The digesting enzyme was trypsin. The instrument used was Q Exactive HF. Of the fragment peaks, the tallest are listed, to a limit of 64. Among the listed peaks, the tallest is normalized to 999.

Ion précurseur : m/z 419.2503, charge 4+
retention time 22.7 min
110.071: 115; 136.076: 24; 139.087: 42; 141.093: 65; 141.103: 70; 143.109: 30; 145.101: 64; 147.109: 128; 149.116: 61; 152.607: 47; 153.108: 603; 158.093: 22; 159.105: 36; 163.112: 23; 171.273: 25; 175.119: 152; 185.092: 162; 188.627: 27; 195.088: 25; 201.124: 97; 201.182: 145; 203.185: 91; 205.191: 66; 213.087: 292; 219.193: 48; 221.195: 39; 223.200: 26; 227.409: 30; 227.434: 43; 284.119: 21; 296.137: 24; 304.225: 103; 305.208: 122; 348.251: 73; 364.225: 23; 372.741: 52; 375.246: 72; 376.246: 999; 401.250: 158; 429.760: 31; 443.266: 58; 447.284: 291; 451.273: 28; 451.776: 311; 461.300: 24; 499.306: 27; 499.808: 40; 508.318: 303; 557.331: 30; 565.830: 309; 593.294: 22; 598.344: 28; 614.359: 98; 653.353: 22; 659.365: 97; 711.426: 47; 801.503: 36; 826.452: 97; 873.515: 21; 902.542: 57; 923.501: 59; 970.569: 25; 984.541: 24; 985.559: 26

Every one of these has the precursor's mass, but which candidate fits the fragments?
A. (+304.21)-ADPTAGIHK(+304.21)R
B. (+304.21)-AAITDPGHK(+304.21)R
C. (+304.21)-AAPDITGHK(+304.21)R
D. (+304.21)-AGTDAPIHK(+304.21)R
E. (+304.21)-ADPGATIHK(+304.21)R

Selected: C, (+304.21)-AAPDITGHK(+304.21)R. Totals of matched b and y ions: 3 for A, 8 for B, 12 for C, 3 for D and 3 for E.

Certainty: 99%
Ion assignments:
b1	376.246
y5++	451.776
y7++	565.830
y6++	508.318
int PD	213.087
b2	447.284
int PD-CO	185.092
y4++	401.250
y1	175.119
H immonium	110.071
y8++	614.359
b4	659.365
a1	348.251
y5-NH3++	443.266
y5	902.542
y3++	372.741
y6-NH3++	499.808
y4	801.503
y6-H2O++	499.306
int GH	195.088
int TGH	296.137
y3-NH3++	364.225
y1-NH3	158.093